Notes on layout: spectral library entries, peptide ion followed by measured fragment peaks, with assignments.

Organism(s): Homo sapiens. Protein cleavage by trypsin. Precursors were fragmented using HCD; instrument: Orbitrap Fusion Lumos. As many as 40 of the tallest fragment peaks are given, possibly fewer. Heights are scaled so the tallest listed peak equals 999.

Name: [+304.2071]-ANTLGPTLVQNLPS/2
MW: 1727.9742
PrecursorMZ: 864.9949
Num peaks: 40
149.4915 110
149.5013 120
149.5064 99
149.5109 135
149.5161 211
149.5210 206
149.5261 385
149.5313 302
149.5361 518
149.5415 999
149.5472 794
149.5523 311
149.5572 404
149.5625 306
149.5674 207
149.5725 200
149.5773 88
149.5821 133
149.5871 89
149.5919 110
149.5971 98
178.4074 609
203.1025 474 y2
228.1340 89
238.1185 119
243.1087 88
471.2725 103
471.7739 123
527.8143 148
528.3160 188
591.3422 152 b3
704.4260 355 b4
761.4471 302 b5
764.4481 106
959.5470 122 b7
960.5496 125 b7 isotope
1072.6306 101 b8
1073.6331 171
1171.6979 99 b9
1172.7009 162
Confidence in the match: near certain, 99%

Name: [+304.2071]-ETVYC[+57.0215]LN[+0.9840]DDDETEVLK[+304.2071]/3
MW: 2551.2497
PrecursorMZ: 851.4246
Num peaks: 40
136.0756 99 imm(Y)
178.4037 88
178.4103 340
203.1021 43 int(ET-CO)
213.0865 53 int(ET-H2O)
230.1698 57
231.0607 78 int(N[+0.9840]D)
231.0971 102 int(ET)
245.0766 49 int(DE)
305.2142 53 tag ion
346.0879 78 int(N[+0.9840]DD)
360.1035 45 int(DDE)
434.2570 145 b1
451.3199 893 y1
461.1146 121 int(N[+0.9840]DDD)
515.3079 55
535.3045 206 b2
564.4040 999 y2
574.1988 60
590.1571 58
606.3785 96 a3
616.3624 66 b3-H2O
634.3731 601 b3
663.4726 357 y3
673.1942 64
769.4414 61 a4
792.5153 162 y4
797.4362 554 b4
866.4578 143
893.5623 120 y5
929.4715 110 a5
957.4664 520 b5
979.5416 77
1042.5560 46 a6
1070.5504 348 b6
1185.5763 50 b7
1300.6058 102 b8
1415.6322 60 b9
1530.6580 43 b10
1660.7036 56
Confidence in the match: near certain, 99%

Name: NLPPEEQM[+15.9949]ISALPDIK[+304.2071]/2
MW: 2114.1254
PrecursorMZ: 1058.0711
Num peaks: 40
178.4039 277
178.4104 891
190.0530 172
200.1390 163 a2
230.1701 119
272.0699 83
294.0750 98
305.0800 83
305.2140 76 tag ion
324.1550 118 int(PPE)
325.1868 102 b3
360.1033 210
434.1226 92
451.3201 380 y1
453.1979 184 int(PPEE)
549.1494 571
564.4042 396 y2
581.2565 104 int(PPEEQ)
648.2175 145
664.2927 89
728.2898 112 int(PPEEQM[+15.9949])
748.4158 113
776.4835 999 y4
842.3778 72
861.4995 263
889.5662 180 y5
912.5076 253 y14-CH4SO++
913.0092 650
944.5060 177 y14++
945.0076 723
960.6044 126 y6
999.4471 100
1047.6368 270 y7
1048.5281 75
1112.5258 107
1113.5331 117
1160.7197 81 y8
1161.7211 92 y8 isotope
1294.6663 144
1822.3638 117
Confidence in the match: near certain, 98%

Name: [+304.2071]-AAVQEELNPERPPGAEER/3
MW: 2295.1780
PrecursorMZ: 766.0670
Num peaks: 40
175.1189 293 y1
178.4077 999
304.1616 393 y2
333.2096 95
376.2519 82 b1
402.2333 60
447.2895 122 b2
456.2386 107 y8++
546.3580 156 b3
569.2859 55 y10++
651.3964 279
674.4167 91 b4
682.8501 104 y12++
683.3514 130 y12++ isotope
747.3721 64 y13++
747.8725 88 y13++ isotope
755.3682 303 y7
771.4156 66 b11++
771.9171 85 b11++ isotope
803.4597 85 b5
925.9572 53
932.5006 183 b6
960.9739 57 y17++
961.4749 145
983.5240 64
997.0133 123 b16++
997.5192 258 b16++ isotope
1034.0149 60
1034.5159 101
1059.5193 57
1060.0161 107
1061.5312 99 b17++
1062.0376 142 b17++ isotope
1067.5302 93
1068.0294 365
1068.5287 724
1084.5315 66
1120.5376 180 y10-NH3
1159.6271 72 b8
1234.5808 66 y11-NH3
Confidence in the match: near certain, 99%

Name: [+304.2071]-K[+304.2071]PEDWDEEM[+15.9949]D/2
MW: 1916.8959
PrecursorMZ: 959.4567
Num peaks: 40
178.4031 120
178.4096 906
217.0814 71 y2-CH4SO
230.1696 126
281.0795 153 y2
305.2140 85 tag ion
369.2614 187
482.3091 105
539.8230 615
576.3829 105
577.3774 98
580.3923 73
581.3938 113
618.8658 74
632.8632 98 b5++
643.2347 78 int(PEDWD)
690.3760 594 b6++
709.5203 76 a1
737.5167 502 b1
754.8972 353 b7++
805.4211 224
819.4184 693 b8++
860.9365 153
892.9363 81 b9++
901.3187 70
918.4491 122
922.5157 71
927.4556 999 parent-CH4SO++
950.4503 72 parent-H2O++
1078.6385 177 b4
1117.3929 145 y9-CH4SO
1181.3911 176 y9
1223.6223 80
1379.7450 76 b6
1692.7688 151
1693.7657 176
1696.7760 96
1697.7782 199
1756.7705 78
1761.7772 91
Confidence in the match: near certain, 99%

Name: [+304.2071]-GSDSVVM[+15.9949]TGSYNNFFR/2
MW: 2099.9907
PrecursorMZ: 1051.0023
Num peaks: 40
175.1186 46 y1
178.4000 45
178.4049 652
178.4116 605
178.4164 41
230.1697 51
362.2353 34 b1
564.2947 141 b3
651.3269 70 b4
722.4009 64 a5
750.3950 112 b5
821.4684 98 a6
849.4623 107 b6
932.5004 27 b7-CH4SO
997.9855 28
1004.4574 95 y8
1009.9993 34
1010.4937 49
1019.0022 999 parent-CH4SO++
1043.4865 51
1105.5024 59 y9
1113.4741 52
1188.5397 100 y10-CH4SO
1287.6094 92 y11-CH4SO
1386.6720 30 y12-CH4SO
1473.7078 189 y13-CH4SO
1537.7083 49 y13
1588.7428 27 y14-CH4SO
1807.8297 30
1820.8064 52
1858.8339 29
1864.8531 35
1874.8601 32
1875.8616 129
1876.8602 188
1879.8691 128
1881.8774 185
1939.8517 28
1940.8639 44
1945.8707 51
Confidence in the match: near certain, 99%